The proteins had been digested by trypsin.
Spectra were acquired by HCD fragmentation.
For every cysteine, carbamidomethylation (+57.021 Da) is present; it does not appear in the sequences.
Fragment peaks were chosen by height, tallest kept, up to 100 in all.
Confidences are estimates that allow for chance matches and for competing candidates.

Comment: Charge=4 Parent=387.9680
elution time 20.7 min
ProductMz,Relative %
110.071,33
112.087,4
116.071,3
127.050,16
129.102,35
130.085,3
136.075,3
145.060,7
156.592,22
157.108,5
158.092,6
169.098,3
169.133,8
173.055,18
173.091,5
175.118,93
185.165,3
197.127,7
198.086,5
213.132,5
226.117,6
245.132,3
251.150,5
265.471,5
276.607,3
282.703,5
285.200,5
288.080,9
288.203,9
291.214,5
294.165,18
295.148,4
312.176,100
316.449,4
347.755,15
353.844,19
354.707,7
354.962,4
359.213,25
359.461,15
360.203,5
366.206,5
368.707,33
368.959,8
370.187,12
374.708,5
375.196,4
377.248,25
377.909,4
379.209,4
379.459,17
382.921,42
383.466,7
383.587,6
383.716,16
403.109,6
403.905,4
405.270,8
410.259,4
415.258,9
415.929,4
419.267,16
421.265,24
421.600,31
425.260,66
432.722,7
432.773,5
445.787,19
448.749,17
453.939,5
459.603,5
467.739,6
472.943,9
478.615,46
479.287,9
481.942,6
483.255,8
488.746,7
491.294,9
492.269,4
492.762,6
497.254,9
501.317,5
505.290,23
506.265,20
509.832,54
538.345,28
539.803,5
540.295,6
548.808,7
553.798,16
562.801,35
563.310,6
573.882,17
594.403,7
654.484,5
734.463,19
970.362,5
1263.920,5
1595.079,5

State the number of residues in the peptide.
13 residues long.

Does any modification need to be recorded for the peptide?
No modifications to list.

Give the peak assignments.
- 312.176: y2
- 175.118: y1
- 425.260: y3
- 509.832: y8 2+
- 478.615: y12 3+
- 382.921: y9 3+
- 562.801: b10 2+
- 110.071: H immonium
- 421.600: y10 3+ 13C
- 538.345: y4
- 359.213: y12 4+
- 421.265: y10 3+
- 156.592: y2 2+
- 506.265: b9 2+
- 445.787: y7 2+
- 734.463: y6
- 173.055: b2
- 294.165: y2-H2O
- 573.882: y9 2+
- 553.798: b10-H2O 2+
- 383.716: precursor-NH3 4+
- 359.461: y12 4+ 13C
- 288.080: b3
- 497.254: b9-H2O 2+
- 169.133: internal PV-CO
- 145.060: a2
- 383.466: precursor-H2O 4+
- 197.127: internal PV
- 403.109: b4
- 158.092: y1-NH3
- 157.108: y1-H2O
- 501.317: y8-NH3 2+
- 251.150: internal IH
- 459.603: y11 3+
- 285.200: internal KR
- 213.132: y3 2+
- 112.087: R-NH3 immonium
- 295.148: y2-NH3

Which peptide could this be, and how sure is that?
DGDDKKRPVIIHR
Match probability: 99%